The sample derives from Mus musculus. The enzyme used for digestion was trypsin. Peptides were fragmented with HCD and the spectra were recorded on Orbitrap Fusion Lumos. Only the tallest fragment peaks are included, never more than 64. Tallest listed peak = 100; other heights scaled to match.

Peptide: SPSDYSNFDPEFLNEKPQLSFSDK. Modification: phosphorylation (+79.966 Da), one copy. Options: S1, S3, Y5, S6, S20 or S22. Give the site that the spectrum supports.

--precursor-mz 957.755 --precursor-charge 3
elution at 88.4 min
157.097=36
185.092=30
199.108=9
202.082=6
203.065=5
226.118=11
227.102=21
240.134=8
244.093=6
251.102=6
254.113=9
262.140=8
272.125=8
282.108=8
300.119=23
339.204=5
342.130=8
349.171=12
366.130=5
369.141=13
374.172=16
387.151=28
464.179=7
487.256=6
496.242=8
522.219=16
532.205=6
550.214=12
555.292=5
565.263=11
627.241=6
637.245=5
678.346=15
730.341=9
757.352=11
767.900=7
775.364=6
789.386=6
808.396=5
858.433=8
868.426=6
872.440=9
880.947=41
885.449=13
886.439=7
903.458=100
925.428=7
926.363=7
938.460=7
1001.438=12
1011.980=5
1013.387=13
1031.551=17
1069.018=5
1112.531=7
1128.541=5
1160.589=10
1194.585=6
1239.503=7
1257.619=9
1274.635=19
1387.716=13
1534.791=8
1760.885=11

Take y3 at 349.171 and y4 at 496.242: this evidence fits S20 and not S22. S20 fits b6 at 637.245, y8 at 1001.438 and b9 at 1013.387; the alternative, S6, fails to. It is S20, and not Y5, that fits b5 at 550.214, y8 at 1001.438 and b9 at 1013.387. The site is S20, and the peptide is written SPSDYSNFDPEFLNEKPQLS(+79.97)FSDK.

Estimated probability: 99%
Labelled peaks:
a2	157.10
b2	185.09
PE-CO internal	199.11
SN internal	202.08
SD internal	203.07
PQ internal	226.12
PE internal	227.10
NE internal	244.09
YS internal	251.10
b3-H2O	254.11
y2	262.14
b3	272.13
PSD-H2O internal	282.11
PSD internal	300.12
PQL internal	339.20
DPE internal	342.13
y3	349.17
SDY internal	366.13
b4-H2O	369.14
PEF internal	374.17
b4	387.15
SNFD internal	464.18
PEFL internal	487.26
y4	496.24
a5	522.22
b5-H2O	532.21
b5	550.21
y9 2+	565.26
b6	637.25
y6-H3PO4	678.35
PEFLNE internal	730.34
y13-H3PO4 2+	767.90
y15-H3PO4 2+	880.95
y8-H3PO4	903.46
y16-H3PO4 2+	938.46
y8	1001.44
b9	1013.39
y9-H3PO4	1031.55
y18-H3PO4 2+	1069.02
y19-H3PO4 2+	1112.53
y10-H3PO4	1160.59
y11-H3PO4	1274.64
y12-H3PO4	1387.72
y13-H3PO4	1534.79
y15-H3PO4	1760.89